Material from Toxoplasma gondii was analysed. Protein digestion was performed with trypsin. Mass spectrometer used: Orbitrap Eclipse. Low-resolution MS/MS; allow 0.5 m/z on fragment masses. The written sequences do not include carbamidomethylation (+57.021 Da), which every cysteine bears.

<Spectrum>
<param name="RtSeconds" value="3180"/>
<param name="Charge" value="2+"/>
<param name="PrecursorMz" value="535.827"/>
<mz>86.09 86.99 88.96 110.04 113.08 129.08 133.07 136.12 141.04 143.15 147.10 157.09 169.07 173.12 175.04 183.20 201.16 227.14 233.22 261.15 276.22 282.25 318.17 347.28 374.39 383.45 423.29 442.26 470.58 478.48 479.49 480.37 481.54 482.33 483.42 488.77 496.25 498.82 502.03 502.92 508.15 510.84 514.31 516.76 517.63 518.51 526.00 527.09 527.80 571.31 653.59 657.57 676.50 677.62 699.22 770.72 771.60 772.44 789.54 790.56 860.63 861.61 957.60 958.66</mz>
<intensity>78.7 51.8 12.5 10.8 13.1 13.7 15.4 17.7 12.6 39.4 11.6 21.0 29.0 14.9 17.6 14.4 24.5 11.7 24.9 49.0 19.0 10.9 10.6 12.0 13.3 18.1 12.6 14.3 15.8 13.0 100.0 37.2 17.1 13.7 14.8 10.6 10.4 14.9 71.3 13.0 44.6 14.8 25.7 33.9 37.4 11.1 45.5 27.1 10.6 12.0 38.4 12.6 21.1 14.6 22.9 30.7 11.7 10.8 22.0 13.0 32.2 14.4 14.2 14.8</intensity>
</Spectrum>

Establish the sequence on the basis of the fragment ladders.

Precursor record: m/z 535.827 | charge 2+ | neutral mass 1069.639 Da.

y ions: C-terminus first, starting mass water plus a proton (19.018):
y1 147.10: +128.08 = K/Q
y3 347.28: +200.18 = a gap that may be A + E, or L/I + S, or T + V (this step gives no order)
y(n) 676.50: +329.22 = an unread stretch
y(n) 789.54: +113.04 = L/I
y(n) 860.63: +71.09 = A
y(n) 957.60: +96.97 = P
Remaining mass between the last y ion and MH+: 113.05 = L/I

Beginning at a proton (1.007), read the b ions from the N-terminus:
b(n) 282.25: +281.24 = an unread stretch
b(n) 496.25: +214.00 = a gap that may be D + V, or L/I + T (this step gives no order)

Across the two ladders, b 496.25 to the complement of y 676.50: 101.10 = T
Across the two ladders, b 496.25 to the complement of y 347.28: 228.12 = a gap that may be D + L/I, or E + V, or M + P, or N + N (this step gives no order)

What the steps support is LPALT{228.12}{200.18}(K/Q); they leave the rest open. L stands for leucine or isoleucine, which have the same mass.

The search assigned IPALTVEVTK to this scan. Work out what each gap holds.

VE accounts for the 228.12 gap (calc. 228.111).
VT accounts for the 200.18 gap (calc. 200.116).
Whole peptide: calculated 1069.638 Da, measured 1069.639.

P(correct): 99%
Annotated peaks: 147.10 y1 | 347.28 y3 | 676.50 y6 | 789.54 y7 | 860.63 y8 | 957.60 y9 | 479.49 y9++ | 282.25 b3 | 496.25 b5 | 478.48 b5-H2O | 183.20 a2 | 790.56 y7 isotope | 861.61 y8 isotope